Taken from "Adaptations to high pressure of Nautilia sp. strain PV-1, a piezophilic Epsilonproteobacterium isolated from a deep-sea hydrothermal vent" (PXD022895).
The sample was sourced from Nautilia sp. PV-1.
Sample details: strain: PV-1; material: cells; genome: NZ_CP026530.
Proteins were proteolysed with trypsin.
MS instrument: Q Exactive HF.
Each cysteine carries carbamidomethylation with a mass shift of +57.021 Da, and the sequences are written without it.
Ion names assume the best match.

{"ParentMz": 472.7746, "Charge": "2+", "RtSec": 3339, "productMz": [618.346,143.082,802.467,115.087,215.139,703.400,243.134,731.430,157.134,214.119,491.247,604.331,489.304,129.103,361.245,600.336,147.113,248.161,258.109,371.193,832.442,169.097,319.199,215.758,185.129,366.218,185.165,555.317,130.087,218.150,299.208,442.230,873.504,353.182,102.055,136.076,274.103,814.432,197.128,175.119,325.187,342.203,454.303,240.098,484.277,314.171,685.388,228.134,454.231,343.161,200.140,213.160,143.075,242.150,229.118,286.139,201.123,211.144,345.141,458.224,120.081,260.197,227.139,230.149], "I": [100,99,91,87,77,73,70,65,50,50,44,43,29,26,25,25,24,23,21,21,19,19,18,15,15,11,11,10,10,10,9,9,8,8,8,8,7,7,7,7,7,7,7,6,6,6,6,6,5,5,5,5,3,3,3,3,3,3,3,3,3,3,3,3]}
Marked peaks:
102.06 immonium E
115.09 a2
129.10 y1-H2O
130.09 y1-NH3
143.08 b2
147.11 y1
157.13 int AI-CO
185.13 int AI
197.13 int LT-H2O
214.12 b3
215.14 int LT
230.15 y2-H2O
240.10 int EQ-H2O
242.15 int QL
248.16 y2
258.11 int EQ
314.17 int AIE
353.18 int IEQ-H2O
361.25 y3
366.22 y6++
371.19 int IEQ
442.23 int AIEQ
484.28 int IEQL
489.30 y4
600.34 y5-H2O
618.35 y5
731.43 y6
802.47 y7
873.50 y8
Proposed peptide: AAAIEQLTK, very high, 99%
Mods: none; Chemical formula: C41H73N11O14; Calculated mass: 943.5338 Da; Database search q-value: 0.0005; Neutral mass: 943.535 Da; Stretches of unproven order: none
Probably mixed in: LEVIGDTAK/2 at m/z 473.27, with y2 218.15, b2 243.13, y3 319.20, b3 342.20, y5 491.25, y6 604.33, y7 703.40, y8 832.44